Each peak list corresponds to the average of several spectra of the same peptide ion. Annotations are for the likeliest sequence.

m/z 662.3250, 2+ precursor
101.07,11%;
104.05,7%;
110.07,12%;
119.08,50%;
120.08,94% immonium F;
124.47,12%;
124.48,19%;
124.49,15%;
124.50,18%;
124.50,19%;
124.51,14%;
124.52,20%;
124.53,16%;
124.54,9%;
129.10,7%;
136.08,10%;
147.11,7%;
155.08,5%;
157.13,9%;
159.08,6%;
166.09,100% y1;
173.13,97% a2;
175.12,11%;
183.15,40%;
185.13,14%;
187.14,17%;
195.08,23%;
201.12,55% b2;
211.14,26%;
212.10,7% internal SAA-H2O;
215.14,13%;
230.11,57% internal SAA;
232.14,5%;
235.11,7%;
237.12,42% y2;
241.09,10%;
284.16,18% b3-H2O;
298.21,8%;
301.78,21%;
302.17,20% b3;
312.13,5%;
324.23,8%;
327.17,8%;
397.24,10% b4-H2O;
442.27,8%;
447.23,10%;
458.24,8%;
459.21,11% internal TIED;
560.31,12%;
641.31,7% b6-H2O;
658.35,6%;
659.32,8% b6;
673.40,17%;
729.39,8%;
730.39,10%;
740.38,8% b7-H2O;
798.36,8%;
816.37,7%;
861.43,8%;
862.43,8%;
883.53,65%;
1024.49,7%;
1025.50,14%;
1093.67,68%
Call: TVTIEDVGNSAAF, 90%
Modified residues: none | Theoretical neutral mass: 1322.6354 Da | Explained intensity: 42% | Bonds covered: 5 of 12 | Organism: Escherichia coli

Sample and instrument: Sampled organism(s): Escherichia coli. Frag. method: HCD.